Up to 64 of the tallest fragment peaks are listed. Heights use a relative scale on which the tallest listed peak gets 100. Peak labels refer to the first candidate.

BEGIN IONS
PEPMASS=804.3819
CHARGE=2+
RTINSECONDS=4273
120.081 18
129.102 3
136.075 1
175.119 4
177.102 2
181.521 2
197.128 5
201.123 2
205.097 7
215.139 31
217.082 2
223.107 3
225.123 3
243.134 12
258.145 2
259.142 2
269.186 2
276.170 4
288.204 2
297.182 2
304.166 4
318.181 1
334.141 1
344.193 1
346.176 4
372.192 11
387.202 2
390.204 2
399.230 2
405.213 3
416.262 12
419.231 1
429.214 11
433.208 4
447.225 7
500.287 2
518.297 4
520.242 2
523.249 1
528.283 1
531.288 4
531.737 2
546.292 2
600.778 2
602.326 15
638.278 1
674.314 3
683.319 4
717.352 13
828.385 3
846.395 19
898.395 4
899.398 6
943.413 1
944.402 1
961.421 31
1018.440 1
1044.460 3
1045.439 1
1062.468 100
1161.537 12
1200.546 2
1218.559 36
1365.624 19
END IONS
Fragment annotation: 1062.468 = y9, 1218.559 = y11, 215.139 = a2, 961.421 = y8, 1365.624 = y12, 846.395 = y7, 120.081 = imm(F), 602.326 = y5, 717.352 = y6, 1161.537 = y10, 243.134 = b2, 416.262 = y3, 372.192 = b3-H2O, 429.214 = b4-H2O, 447.225 = b4, 205.097 = internal FG, 518.297 = a5, 175.119 = y1, 531.288 = y4, 683.319 = y12²⁺, 304.166 = internal FGV, 1044.460 = y9-H2O, 405.213 = internal FGVT, 225.123 = b2-H2O, 674.314 = y12-H2O²⁺, 828.385 = y7-H2O, 217.082 = internal TD, 546.292 = b5, 531.737 = y9²⁺, 288.204 = y2, 600.778 = y11-H2O²⁺, 1200.546 = y11-H2O, 390.204 = b3, 201.123 = internal VT, 258.145 = internal GVT, 177.102 = internal FG-CO, 943.413 = y8-H2O, 1045.439 = y9-NH3, 528.283 = b5-H2O, 318.181 = internal IFG, 419.231 = a4, 944.402 = y8-NH3
ID: EIFGVTDEDADQLR (very strong)
Mods: none
Molecular formula: C68H106N18O27
Theoretical neutral mass: 1606.7475 Da
Precursor mass error: +1.1 ppm
Intensity explained: 88%
Bonds covered: 12 of 13
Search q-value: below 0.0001
Taxon: Pisum sativum
Precursor neutral mass: 1606.749 Da

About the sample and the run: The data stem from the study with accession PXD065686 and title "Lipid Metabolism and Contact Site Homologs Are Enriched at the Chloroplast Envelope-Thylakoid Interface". In terms of species, the sample is from Lathyrus oleraceus. Recorded for this sample: material: chloroplast membrane fraction; extract: sucrose gradient membrane fraction, in-gel tryptic digest. Digestion was done with trypsin. Recorded on Orbitrap Eclipse.